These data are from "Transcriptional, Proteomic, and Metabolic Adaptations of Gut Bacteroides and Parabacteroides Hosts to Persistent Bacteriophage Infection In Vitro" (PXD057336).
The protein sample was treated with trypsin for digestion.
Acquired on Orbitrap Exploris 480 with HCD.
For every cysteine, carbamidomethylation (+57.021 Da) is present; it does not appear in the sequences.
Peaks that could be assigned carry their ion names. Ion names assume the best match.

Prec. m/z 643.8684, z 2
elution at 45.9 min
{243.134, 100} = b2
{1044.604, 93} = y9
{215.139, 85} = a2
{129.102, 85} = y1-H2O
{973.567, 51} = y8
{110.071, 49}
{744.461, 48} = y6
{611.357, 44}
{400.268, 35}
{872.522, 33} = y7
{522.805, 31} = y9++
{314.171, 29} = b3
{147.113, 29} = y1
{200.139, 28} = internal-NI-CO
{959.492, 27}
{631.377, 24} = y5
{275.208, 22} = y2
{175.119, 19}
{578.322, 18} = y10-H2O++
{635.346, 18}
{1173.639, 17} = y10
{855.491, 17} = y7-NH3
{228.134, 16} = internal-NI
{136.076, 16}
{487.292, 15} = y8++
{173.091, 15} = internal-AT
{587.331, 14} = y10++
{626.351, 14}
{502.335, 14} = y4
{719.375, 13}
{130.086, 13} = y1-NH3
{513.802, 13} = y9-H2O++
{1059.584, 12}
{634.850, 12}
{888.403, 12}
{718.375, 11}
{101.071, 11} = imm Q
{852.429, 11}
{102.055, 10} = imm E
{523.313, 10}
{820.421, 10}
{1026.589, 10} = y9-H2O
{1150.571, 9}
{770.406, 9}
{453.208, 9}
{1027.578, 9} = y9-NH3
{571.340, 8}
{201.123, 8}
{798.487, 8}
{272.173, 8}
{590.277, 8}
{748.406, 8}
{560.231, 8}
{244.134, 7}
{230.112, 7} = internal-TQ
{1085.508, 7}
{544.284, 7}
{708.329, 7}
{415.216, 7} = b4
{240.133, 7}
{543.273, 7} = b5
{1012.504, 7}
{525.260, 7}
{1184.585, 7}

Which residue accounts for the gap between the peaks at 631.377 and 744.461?
The residue mass of leucine or isoleucine (L/I) is 113.084, which matches the gap of 113.084.

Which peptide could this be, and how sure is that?
LEATQLENIKK [0.99]